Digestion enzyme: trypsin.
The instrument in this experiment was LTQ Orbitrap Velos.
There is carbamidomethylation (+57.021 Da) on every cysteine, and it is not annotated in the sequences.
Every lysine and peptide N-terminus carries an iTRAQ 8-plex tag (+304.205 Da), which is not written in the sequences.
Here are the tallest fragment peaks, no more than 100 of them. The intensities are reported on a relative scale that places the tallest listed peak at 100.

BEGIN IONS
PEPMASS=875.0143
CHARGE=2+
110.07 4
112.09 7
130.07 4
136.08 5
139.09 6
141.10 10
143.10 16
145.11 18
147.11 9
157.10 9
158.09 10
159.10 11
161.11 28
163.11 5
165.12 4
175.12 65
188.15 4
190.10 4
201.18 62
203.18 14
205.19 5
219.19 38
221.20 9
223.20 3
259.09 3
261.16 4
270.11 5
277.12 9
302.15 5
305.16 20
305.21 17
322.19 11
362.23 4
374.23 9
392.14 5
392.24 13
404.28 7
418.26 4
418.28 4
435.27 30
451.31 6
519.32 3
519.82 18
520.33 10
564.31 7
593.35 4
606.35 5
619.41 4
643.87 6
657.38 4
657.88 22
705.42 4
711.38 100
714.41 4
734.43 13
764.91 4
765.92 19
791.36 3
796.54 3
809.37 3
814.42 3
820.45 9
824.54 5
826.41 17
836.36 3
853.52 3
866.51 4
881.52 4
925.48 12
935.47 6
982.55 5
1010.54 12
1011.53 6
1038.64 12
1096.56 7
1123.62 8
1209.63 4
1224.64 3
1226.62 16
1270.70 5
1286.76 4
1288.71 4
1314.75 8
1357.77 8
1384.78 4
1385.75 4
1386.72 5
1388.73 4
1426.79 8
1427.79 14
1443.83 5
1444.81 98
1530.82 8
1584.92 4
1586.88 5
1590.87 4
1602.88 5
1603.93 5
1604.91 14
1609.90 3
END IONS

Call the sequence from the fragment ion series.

From precursor m/z 875.0143 and charge 2+, the neutral mass comes to 1748.014 Da.

y series, read from the C-terminus, beginning at water plus a proton (19.018):
y1 175.12: +156.10 = R
y2 322.19: +147.07 = F
y3 435.27: +113.08 = L/I
y4 564.31: +129.04 = E
y5 711.38: +147.07 = F
y6 826.41: +115.03 = possibly D
y7 925.48: +99.07 = V
y8 1357.77: +432.29 = K(+304.21)
From the final y ion to the full peptide (MH+): 391.25 = S with the terminal +304.21

b ladder, read from the N-terminal end, beginning with a proton (1.007):
b1 392.24: +391.23 = S with the terminal +304.21
b2 824.54: +432.30 = K(+304.21)
b4 1038.64: +214.10 = a gap, perhaps D + V
b6 1314.75: +276.11 = a gap, perhaps E + F
MH+ - H2O - last b ion: 416.26 = an unresolved gap

That gives SKV{115.03}FELFR; these steps do not settle the rest. Read L as L or I.

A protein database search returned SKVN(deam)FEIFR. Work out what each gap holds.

115.03 = N(deam) (calculated 115.027)
Whole peptide: calculated 1748.008 Da, measured 1748.014.

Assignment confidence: 99%
Fragment annotation:
| m/z | ion |
|---|---|
| 112.09 | immonium R-NH3 |
| 158.09 | y1-NH3 |
| 175.12 | y1 |
| 305.16 | y2-NH3 |
| 305.21 | cleaved tag |
| 322.19 | y2 |
| 392.14 | N(deam)FE internal |
| 392.24 | b1 |
| 435.27 | y3 |
| 519.82 | b4++ |
| 564.31 | y4 |
| 593.35 | b5++ |
| 657.88 | b6++ |
| 705.42 | b7-H2O++ |
| 711.38 | y5 |
| 714.41 | b7++ |
| 796.54 | a2 |
| 824.54 | b2 |
| 826.41 | y6 |
| 866.51 | parent-NH3++ |
| 925.48 | y7 |
| 1038.64 | b4 |
| 1286.76 | a6 |
| 1314.75 | b6 |
| 1357.77 | y8 |